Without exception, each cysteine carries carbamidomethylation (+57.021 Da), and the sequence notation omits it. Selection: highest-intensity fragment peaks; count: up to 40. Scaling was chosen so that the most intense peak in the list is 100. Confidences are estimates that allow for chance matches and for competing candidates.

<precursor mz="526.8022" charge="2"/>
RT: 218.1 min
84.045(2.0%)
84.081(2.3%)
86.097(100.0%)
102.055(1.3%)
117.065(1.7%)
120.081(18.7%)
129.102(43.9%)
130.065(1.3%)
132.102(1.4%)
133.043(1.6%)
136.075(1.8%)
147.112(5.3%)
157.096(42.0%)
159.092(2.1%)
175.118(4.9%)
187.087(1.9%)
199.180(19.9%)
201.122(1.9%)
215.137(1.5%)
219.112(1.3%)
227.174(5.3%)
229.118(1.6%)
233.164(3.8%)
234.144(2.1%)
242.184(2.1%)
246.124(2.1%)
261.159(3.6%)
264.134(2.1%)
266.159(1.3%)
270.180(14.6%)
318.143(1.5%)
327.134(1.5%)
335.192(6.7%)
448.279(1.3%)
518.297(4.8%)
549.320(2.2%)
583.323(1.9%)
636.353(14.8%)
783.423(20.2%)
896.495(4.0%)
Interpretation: [Carbamyl]-LIFSTITSK, probability 0.99
Molecular formula: C48H81N11O15; Theoretical neutral mass: 1051.5914 Da; Protein: 26S proteasome regulatory subunit 6B (PSMC4, P43686); Protein positions: 343-351; Species: Homo sapiens; Precursor neutral mass: 1051.590 Da; Residues whose order the peaks leave open: none
Assigned peaks:
84.08,imm. K-17
86.10,imm. L/I
120.08,imm. F
129.10,a1
147.11,y1
157.10,b1
215.14,TI internal
233.16,IF-28 internal
234.14,y2
242.18,a2
261.16,IF internal
266.16,y5-18^2+
270.18,b2
335.19,y3
448.28,y4
549.32,y5
636.35,y6
783.42,y7

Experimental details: The sample is from Homo sapiens. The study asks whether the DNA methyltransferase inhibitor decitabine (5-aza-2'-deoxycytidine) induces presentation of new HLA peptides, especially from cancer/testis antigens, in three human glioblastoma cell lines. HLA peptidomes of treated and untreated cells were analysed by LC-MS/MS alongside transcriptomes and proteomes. Experimental condition: material: glioblastoma cell line cells. Fragmentation technique: HCD.